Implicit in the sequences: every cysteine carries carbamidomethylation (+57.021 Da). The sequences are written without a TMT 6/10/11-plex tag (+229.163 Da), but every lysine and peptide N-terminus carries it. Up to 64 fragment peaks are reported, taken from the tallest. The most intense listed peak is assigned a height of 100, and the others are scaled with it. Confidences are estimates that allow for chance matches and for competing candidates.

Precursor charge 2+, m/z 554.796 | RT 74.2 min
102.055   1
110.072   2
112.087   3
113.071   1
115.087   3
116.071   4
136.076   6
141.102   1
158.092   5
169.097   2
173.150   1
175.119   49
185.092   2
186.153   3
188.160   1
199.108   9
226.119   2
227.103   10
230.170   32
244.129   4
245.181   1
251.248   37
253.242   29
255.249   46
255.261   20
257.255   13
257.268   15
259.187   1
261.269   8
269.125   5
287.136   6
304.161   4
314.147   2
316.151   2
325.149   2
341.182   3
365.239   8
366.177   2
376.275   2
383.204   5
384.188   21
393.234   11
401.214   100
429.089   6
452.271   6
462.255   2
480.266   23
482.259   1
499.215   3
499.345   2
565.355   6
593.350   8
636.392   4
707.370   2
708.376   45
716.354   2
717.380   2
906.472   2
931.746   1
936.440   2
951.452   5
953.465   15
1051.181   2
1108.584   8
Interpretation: YSIDPER (almost certain)
Calculated mass: 1107.5763 Da; Matched intensity: 59%; From protein: Neutral cholesterol ester hydrolase 1 (A0A3Q2DBA8); Location: 188-194; Taxon: Cyprinodon variegatus; Observed mass: 1107.577 Da
Fragment matches: 175.12 -> y1 +R, 304.16 -> y2 +E, 401.21 -> y3 +P, 716.35 -> y6 +SID, 393.23 -> b1 +Y, 480.27 -> b2 +S, 593.35 -> b3 +I, 708.38 -> b4 +D, 158.09 -> y1-17, 287.14 -> y2-17, 383.20 -> y3-18, 384.19 -> y3-17, 499.22 -> y4-17, 462.26 -> b2-18, 365.24 -> a1, 452.27 -> a2, 565.36 -> a3, 1108.58 -> prec, 199.11 -> int. PE-28, 227.10 -> int. PE, 316.15 -> int. SID, 102.06 -> immonium E, 112.09 -> immonium R-17, 136.08 -> immonium Y, 230.17 -> tag ion

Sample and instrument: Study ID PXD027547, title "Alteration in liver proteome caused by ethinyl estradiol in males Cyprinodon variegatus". The specimen is from Cyprinodon variegatus. Recorded for this sample: run type: fraction series; material: liver; sex: male; TMT mix: 5 ethinyl estradiol 100 ng/L pools and 5 solvent control (DMSO) pools; time: 7 days exposure. Cleaved with trypsin. Acquisition was done on LTQ Orbitrap Elite.